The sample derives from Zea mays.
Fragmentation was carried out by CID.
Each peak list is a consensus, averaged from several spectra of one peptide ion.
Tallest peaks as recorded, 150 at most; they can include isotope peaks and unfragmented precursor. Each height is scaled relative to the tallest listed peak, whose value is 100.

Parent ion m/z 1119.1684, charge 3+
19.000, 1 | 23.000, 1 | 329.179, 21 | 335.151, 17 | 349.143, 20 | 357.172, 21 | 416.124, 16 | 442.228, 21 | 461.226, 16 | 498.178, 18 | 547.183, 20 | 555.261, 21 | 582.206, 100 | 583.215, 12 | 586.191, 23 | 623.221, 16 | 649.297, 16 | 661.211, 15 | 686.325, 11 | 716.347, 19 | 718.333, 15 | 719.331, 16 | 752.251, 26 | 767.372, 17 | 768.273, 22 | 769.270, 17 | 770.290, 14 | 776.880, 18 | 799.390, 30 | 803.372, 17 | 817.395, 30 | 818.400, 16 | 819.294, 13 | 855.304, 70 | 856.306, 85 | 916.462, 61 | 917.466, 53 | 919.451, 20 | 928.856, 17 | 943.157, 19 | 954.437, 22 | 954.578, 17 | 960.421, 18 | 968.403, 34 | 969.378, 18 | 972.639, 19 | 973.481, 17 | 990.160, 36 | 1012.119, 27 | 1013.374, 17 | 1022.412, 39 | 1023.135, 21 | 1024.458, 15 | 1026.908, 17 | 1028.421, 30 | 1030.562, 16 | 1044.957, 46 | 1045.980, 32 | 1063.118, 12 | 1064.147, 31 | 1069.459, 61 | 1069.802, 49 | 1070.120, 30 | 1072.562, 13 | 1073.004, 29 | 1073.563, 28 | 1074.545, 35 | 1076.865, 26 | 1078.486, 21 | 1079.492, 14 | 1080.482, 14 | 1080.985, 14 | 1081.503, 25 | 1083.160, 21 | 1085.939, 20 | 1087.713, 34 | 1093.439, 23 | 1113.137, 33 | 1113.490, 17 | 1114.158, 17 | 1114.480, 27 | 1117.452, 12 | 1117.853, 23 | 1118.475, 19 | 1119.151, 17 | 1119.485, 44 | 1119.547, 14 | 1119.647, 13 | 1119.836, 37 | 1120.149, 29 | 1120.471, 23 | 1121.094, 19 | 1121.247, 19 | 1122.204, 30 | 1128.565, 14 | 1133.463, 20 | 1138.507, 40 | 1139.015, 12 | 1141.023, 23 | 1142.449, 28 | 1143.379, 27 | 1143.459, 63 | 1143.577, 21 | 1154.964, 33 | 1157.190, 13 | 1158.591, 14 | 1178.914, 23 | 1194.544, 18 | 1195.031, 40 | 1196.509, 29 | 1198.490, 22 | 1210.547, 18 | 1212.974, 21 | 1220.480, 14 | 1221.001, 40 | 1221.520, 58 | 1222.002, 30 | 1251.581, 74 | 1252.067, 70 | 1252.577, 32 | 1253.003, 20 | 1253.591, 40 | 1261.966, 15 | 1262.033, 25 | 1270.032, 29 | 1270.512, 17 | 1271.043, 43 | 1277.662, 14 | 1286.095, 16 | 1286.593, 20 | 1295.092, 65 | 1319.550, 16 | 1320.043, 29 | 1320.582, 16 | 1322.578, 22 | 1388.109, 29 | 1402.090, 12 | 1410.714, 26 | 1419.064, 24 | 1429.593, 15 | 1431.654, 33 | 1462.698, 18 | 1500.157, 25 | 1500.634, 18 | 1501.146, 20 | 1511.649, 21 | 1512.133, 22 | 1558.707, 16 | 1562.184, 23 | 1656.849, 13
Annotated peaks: a4 at 329.179 | y3 at 335.151 | b4 at 357.172 | internal-PTYV at 461.226 | b6 at 555.261 | y5 at 582.206 | y5 13C at 583.215 | b7 at 718.333 | y7 at 768.273 | y7 13C at 769.270 | b8-18 at 799.390 | b8 at 817.395 | b8 13C at 818.400 | y8 at 855.304 | b9 at 916.462 | b9 13C at 917.466 | y9 at 968.403 | b10 at 973.481 | b20^2 at 1044.957 | b11 at 1072.562 | b21^2 at 1080.482 | b21^2 13C at 1080.985 | b21^2 13C2 at 1081.503 | parent-18^3 at 1113.137 | parent-17^3 at 1113.490 | parent^3 at 1119.151 | parent^3 13C at 1119.485 | parent^3 13C2 at 1119.836 | y21-18^2 at 1133.463 | y21^2 at 1142.449 | b23^2 at 1194.544 | b23^2 13C at 1195.031 | y11 at 1196.509 | y23^2 at 1220.480 | y24^2 at 1270.032 | b25-17^2 at 1286.095 | b25-17^2 13C at 1286.593 | y25^2 at 1319.550 | y25^2 13C at 1320.043 | y28^2 at 1500.157
Call: GADIPTYVVGVNEGDYDHSVADIISN(deam)ASC(cam)TTN, probability 85% or GADIPTYVVGVNEGDYDHSVADIISNASC(cam)TTN(deam), probability 5%
Elemental formula: C141H215N37O56S
Bonds covered: 14 of 31
Residues the ladder does not order: G1-I4, P5-T6, N12-V20, D22-I23, N26-A27, S28-C29, T30-N32